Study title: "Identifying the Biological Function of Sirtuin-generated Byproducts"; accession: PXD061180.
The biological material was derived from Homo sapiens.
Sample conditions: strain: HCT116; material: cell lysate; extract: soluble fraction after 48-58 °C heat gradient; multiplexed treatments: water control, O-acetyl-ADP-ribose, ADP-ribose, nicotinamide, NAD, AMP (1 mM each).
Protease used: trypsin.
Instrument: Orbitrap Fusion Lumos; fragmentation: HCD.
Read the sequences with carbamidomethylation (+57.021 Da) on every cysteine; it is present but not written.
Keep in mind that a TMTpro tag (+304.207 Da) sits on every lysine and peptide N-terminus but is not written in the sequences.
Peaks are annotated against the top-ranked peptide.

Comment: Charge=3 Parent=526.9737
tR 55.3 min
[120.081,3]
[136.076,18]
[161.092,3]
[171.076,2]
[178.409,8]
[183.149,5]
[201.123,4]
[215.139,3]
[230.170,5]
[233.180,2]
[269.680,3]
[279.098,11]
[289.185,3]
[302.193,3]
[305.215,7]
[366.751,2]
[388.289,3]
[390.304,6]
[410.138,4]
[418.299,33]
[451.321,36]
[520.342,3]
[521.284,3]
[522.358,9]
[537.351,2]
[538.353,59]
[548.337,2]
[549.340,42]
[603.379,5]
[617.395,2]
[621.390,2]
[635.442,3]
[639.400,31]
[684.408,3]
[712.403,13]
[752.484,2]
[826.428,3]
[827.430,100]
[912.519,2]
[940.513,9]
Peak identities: 451.321 (y1), 538.353 (y2), 269.680 (y2(2+)), 639.400 (y3), 752.484 (y4), 418.299 (b1), 549.340 (b2), 712.403 (b3), 827.430 (b4), 940.513 (b5), 520.342 (y2-H2O), 621.390 (y3-H2O), 390.304 (a1), 684.408 (a3), 912.519 (a5), 215.139 (internal LT), 279.098 (internal YD), 410.138 (internal MYD), 136.076 (Imm-Y), 305.215 (intact tag)
Shortlist: {"IMYDLTSK": "99%"}
Modified residues: only the fixed ones; Theoretical neutral mass: 1577.8984 Da; Matched intensity: 84%; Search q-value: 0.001; Source protein: GMP synthase [glutamine-hydrolyzing] (GMPS, P49915); Protein positions: 678-685; Species: Homo sapiens; Measured neutral mass: 1577.899 Da; Residues the ladder does not order: none